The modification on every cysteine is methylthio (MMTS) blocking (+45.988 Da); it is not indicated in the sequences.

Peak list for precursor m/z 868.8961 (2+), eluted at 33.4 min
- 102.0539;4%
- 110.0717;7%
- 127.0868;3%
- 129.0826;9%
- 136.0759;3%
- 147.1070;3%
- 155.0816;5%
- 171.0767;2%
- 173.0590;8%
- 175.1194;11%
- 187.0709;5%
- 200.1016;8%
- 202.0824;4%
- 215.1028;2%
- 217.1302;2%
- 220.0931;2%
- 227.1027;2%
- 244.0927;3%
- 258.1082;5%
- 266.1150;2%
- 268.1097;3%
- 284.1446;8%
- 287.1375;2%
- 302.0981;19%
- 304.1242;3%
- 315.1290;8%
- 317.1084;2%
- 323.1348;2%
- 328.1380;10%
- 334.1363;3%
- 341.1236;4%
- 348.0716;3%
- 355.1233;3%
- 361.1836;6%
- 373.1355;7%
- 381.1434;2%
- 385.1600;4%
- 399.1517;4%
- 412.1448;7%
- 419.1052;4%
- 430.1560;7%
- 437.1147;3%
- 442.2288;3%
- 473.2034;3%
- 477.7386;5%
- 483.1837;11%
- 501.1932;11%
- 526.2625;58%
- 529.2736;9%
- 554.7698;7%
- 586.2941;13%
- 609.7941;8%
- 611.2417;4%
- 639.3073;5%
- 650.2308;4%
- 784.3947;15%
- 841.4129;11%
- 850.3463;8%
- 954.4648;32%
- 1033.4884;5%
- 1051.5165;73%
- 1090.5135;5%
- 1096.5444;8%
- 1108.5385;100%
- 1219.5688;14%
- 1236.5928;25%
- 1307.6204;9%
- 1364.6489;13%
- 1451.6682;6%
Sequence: DGEAGAQGPP[Oxidation]GPTGPAGER (highly likely, 90%)
Elemental formula: C70H109N23O29
Calculated mass: 1735.7762 Da
Bond coverage: 13 of 18
Source protein: Collagen alpha-1(I) chain (COL1A1, P02457)
Protein positions: 602-620
Taxon: Gallus gallus
Neutral mass: 1735.778 Da
Residues whose order the peaks leave open: D1-E3, P12-T13, P15-A16, G17-E18
Fragment ions:
mz,ion
1108.5385,y12
1051.5165,y11
526.2625,y11++
954.4648,y10
1236.5928,y13
302.0981,b3
784.3947,y8
1219.5688,y13-NH3
586.2941,y6
1364.6489,y15
175.1194,y1
501.1932,b6
841.4129,y9
483.1837,b6-H2O
1307.6204,y14
529.2736,y5
200.1016,int(AQ)
315.1290,int(GEAG)
609.7941,y13-H2O++
554.7698,y12++
373.1355,b4
412.1448,b5-H2O
430.1560,b5
361.1836,y3
187.0709,int(GE)
258.1082,int(GEA)
155.0816,int(GP)
477.7386,y10++
611.2417,b7-H2O
102.0539,Imm-E
355.1233,b4-H2O
127.0868,int(GP-CO)
287.1375,y2-NH3
171.0767,int(P[Oxidation]G)

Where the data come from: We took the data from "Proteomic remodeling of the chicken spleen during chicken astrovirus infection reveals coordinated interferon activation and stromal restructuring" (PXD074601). Taxonomy: Gallus gallus. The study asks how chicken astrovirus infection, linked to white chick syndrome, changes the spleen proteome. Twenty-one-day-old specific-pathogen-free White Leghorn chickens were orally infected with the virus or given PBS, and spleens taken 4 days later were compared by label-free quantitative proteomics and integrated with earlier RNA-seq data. Conditions of this sample: strain: specific-pathogen-free White Leghorn; material: spleen; time: 4 days post-infection. The protease used was trypsin. MS/MS acquired on Q Exactive.